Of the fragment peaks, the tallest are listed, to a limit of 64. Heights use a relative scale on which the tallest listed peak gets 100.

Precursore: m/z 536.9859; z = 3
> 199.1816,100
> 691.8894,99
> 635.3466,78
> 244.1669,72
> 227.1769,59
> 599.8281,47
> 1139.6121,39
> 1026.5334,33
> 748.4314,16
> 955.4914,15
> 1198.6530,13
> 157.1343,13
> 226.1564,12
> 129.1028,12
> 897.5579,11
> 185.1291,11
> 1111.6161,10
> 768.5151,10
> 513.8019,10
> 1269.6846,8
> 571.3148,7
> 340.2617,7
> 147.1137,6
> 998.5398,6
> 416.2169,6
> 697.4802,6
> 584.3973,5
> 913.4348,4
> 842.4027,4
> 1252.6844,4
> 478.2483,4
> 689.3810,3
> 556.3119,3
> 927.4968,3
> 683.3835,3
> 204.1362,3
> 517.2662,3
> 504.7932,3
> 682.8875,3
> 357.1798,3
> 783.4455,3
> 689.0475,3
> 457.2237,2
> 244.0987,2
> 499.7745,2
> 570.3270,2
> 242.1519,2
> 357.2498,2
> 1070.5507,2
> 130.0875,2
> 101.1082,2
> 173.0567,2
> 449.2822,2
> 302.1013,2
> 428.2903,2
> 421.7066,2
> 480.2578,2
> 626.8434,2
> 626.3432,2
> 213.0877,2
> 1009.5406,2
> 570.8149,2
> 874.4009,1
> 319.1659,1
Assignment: LLLAGDEEALRALPK
P(correct): 0.99
Modified residues: none | Elemental formula: C72H125N19O22 | Calculated monoisotopic mass: 1607.9247 Da | Matched intensity: 79% | Bonds covered: 14 of 14 | Order not fixed by the main ion series: none
Peak annotations: 147.1137 [y1+], 244.1669 [y2+], 357.2498 [y3+], 428.2903 [y4+], 584.3973 [y5+], 697.4802 [y6+], 768.5151 [y7+], 897.5579 [y8+], 449.2822 [y8++], 513.8019 [y9++], 571.3148 [y10++], 1198.6530 [y11+], 599.8281 [y11++], 1269.6846 [y12+], 635.3466 [y12++], 691.8894 [y13++], 748.4314 [y14++], 227.1769 [b2+], 340.2617 [b3+], 1252.6844 [b12+], 626.8434 [b12++], 129.1028 [y1-H2O+], 130.0875 [y1-NH3+], 226.1564 [y2-H2O+], 504.7932 [y9-H2O++], 626.3432 [y12-H2O++], 682.8875 [y13-H2O++], 199.1816 [a2+], 157.1343 [internal-LA-CO], 173.0567 [internal-GD], 185.1291 [internal-LA], 242.1519 [internal-LAG], 302.1013 [internal-GDE], 357.1798 [internal-LAGD], 101.1082 [imm K], 683.3835 [y13-H2O++ iso1]

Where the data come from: Experimental condition: material: cells; genotype: wild type; treatment: electron donor: ethanol; dose: 20 mM; medium: sulfate basal medium with cobalt and vitamin B12; time: mid-exponential phase. Protease used: trypsin. MS/MS on Orbitrap Exploris 480, fragmentation by HCD.